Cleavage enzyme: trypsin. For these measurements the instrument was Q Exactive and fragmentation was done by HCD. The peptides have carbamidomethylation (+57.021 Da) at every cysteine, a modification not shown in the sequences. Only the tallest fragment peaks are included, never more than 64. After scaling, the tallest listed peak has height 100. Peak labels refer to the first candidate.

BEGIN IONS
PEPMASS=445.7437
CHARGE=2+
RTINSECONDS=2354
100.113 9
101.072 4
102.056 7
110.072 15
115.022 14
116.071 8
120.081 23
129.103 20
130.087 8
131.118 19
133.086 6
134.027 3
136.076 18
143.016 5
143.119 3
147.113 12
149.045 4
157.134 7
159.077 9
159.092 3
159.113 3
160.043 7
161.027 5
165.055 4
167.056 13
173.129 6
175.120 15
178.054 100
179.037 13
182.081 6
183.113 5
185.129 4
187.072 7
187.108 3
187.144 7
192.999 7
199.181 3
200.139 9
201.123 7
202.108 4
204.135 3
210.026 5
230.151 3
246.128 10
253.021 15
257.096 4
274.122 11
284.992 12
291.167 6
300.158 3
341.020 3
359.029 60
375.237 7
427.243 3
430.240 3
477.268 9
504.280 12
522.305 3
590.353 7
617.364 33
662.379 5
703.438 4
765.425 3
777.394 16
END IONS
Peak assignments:
y1: 175.12
y3: 375.24
y4: 504.28
y5: 617.36
y6: 777.39
b2: 274.12
a2: 246.13
E immonium: 102.06
Peptide: LCLETVR
ID confidence: fair
Other possibilities: CLLESLR (speculative)
Different peptides fit this precursor.